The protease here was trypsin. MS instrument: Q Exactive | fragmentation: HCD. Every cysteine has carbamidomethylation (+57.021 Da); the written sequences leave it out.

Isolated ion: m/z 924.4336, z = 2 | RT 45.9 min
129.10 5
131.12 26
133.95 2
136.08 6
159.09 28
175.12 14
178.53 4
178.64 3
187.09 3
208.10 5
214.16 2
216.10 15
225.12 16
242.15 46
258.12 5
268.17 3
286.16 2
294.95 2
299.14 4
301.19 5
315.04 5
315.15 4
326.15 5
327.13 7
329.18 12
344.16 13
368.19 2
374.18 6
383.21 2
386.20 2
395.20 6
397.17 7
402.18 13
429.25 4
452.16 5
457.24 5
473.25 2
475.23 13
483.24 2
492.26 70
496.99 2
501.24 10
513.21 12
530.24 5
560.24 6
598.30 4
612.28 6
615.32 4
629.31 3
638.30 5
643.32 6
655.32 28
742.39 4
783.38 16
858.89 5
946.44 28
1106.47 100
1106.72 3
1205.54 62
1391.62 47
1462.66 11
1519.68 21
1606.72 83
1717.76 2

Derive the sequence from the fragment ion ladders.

Precursor at m/z 924.4336 and 2+, hence neutral mass 1846.853 Da.

Beginning at water plus a proton (19.018), read the y ions from the C-terminus:
y1 175.12: +156.10 = R
y3 395.20: +220.08 = a gap (could be G + Y, in either order)
y4 492.26: +97.06 = P
y5 655.32: +163.06 = Y
y6 783.38: +128.06 = Q
y7 946.44: +163.06 = Y
y8 1106.47: +160.03 = C(+57.02)
y9 1205.54: +99.07 = V
y10 1391.62: +186.08 = W
y11 1462.66: +71.04 = A
y12 1519.68: +57.02 = G
y13 1606.72: +87.04 = S
Last y -> MH+ (whole peptide): 241.14 = a gap (could be L/I + Q, in either order)

b series from the N-terminal end, starting value H+ (1.007):
b2 242.15: +241.14 = a gap (could be L/I + Q, in either order)
b3 329.18: +87.03 = S
b4 386.20: +57.02 = G
b5 457.24: +71.04 = A
b6 643.32: +186.08 = W
b7 742.39: +99.07 = V

The steps fix [241.14 Da]SGAWVCYQYP[220.08 Da]R, where a mass stands for residues that they leave open.

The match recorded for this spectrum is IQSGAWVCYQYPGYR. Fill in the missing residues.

Gap 241.14 -> IQ (241.143)
Gap 220.08 -> GY (220.085)
The whole peptide comes to 1846.846 Da, against 1846.853 measured.

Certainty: 0.99
Assignments: [(136.08, "imm. Y"), (159.09, "imm. W"), (175.12, "y1"), (214.16, "a2"), (216.10, "int QS"), (225.12, "b2-17"), (242.15, "b2"), (258.12, "int AW"), (286.16, "int WV"), (301.19, "a3"), (315.15, "int GAW"), (329.18, "b3"), (344.16, "int QSGA"), (368.19, "b4-18"), (386.20, "b4"), (395.20, "y3"), (402.18, "int SGAW"), (429.25, "a5"), (452.16, "int CYQ"), (457.24, "b5"), (475.23, "y4-17"), (492.26, "y4"), (615.32, "a6"), (638.30, "y5-17"), (643.32, "b6"), (655.32, "y5"), (742.39, "b7"), (783.38, "y6"), (858.89, "y14-18^2"), (946.44, "y7"), (1106.47, "y8"), (1205.54, "y9"), (1391.62, "y10"), (1462.66, "y11"), (1519.68, "y12"), (1606.72, "y13"), (1717.76, "y14-17")]